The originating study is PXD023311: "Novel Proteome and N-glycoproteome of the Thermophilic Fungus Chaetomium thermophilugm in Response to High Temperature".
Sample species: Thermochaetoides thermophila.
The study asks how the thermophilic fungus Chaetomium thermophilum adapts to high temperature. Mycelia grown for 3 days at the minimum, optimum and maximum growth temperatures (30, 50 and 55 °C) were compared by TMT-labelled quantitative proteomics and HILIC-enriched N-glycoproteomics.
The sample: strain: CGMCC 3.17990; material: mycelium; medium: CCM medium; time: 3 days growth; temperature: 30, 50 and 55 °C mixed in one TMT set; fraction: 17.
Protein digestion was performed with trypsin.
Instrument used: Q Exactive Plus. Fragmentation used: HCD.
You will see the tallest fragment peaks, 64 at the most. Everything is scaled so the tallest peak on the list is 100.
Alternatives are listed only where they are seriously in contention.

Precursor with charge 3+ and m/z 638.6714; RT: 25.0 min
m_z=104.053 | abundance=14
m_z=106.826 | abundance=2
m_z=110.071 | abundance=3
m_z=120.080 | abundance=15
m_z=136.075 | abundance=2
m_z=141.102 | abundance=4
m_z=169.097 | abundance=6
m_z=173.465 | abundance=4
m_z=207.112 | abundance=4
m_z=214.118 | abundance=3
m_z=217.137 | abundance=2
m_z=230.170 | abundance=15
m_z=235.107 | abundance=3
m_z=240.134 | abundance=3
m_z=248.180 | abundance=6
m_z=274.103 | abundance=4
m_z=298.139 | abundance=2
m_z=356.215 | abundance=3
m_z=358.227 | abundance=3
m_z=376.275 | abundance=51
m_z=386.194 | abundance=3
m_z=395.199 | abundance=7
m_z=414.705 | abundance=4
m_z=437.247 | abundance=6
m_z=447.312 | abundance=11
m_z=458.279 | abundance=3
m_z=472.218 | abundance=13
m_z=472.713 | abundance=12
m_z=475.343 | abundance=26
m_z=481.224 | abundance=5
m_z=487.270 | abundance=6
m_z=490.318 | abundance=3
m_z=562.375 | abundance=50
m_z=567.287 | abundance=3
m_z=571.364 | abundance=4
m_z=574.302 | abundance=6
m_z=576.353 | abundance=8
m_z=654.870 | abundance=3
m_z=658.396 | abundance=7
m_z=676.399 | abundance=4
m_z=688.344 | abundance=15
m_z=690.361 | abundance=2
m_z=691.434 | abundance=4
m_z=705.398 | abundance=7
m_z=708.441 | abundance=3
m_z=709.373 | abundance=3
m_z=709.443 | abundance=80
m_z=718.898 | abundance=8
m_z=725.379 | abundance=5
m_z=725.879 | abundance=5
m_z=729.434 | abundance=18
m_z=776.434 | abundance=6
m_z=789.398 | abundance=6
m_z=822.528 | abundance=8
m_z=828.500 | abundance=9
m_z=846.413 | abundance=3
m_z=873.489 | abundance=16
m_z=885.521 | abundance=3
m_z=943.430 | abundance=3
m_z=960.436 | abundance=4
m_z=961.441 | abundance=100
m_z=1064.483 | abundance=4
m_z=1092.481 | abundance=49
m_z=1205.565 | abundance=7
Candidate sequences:
* [TMT6plex]-QESNTGDMIFSVK[TMT6plex] (high, 99%)
Mods: a TMT 6/10/11-plex tag on the N-terminus and a TMT 6/10/11-plex tag on K13 | Theoretical neutral mass: 1912.9970 Da | Mass error: -2.4 ppm | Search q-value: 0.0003 | Source protein: Fumarylacetoacetase-like C-terminal domain-containing protein (CTHT_0057330, G0SCI3) | Location: 212-224 | Species: Chaetomium thermophilum | Precursor neutral mass: 1912.992 Da
Fragment annotation:
b7: 961.441
y4: 709.443
y1: 376.275
y3: 562.375
b8: 1092.481
y2: 475.343
b4: 688.344
tag ion: 230.170
F immonium: 120.080
M immonium: 104.053
y5: 822.528
b9: 1205.565
b3: 574.302
b5: 789.398
b2: 487.270
y4-H2O: 691.434
internal-TGD: 274.103
a8: 1064.483
internal-FS-CO: 207.112
b6: 846.413
b1: 358.227
b7-H2O: 943.430
internal-FS: 235.107